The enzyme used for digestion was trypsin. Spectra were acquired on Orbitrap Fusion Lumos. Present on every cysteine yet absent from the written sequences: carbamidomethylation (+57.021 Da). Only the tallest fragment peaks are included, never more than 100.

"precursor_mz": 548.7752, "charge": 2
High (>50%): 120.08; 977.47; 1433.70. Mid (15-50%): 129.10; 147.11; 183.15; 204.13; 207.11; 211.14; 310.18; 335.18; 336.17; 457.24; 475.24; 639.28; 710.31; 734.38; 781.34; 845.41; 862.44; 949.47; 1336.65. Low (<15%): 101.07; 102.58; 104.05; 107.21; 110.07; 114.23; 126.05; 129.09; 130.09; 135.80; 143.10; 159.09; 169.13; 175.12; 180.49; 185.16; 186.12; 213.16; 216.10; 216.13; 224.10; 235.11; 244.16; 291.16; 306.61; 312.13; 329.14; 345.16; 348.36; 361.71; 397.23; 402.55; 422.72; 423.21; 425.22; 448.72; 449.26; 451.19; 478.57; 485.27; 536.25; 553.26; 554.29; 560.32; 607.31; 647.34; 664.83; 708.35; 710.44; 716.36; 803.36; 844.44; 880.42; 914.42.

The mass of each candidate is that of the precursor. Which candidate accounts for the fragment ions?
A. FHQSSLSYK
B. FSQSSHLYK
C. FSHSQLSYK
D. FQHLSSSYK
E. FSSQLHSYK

Best fit: B
In terms of matched b and y ions, the counts are 4 for A, 9 for B, 6 for C, 4 for D and 7 for E.

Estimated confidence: 99%
Peak assignments: 101.07: imm Q, 110.07: imm H, 120.08: imm F, 129.10: y1-18, 130.09: y1-17, 147.11: y1, 207.11: a2, 235.11: b2, 310.18: y2, 312.13: int. SSH, 335.18: a3, 345.16: b3-18, 422.72: y7-18(2+), 423.21: y7-17(2+), 425.22: int. SSHL, 475.24: y8(2+), 560.32: y4, 647.34: y5, 716.36: y6-18, 734.38: y6, 844.44: y7-18, 845.41: y7-17, 862.44: y7, 949.47: y8
Probable co-eluting peptide: LPPSGSKPVAASTCSGK, 3+, precursor 548.62. Ions: 204.13: y2, 211.14: b2, 291.16: y3, 451.19: y4, 639.28: y6, 710.31: y7, 880.42: y9, 977.47: y10, 1336.65: y14, 1433.70: y15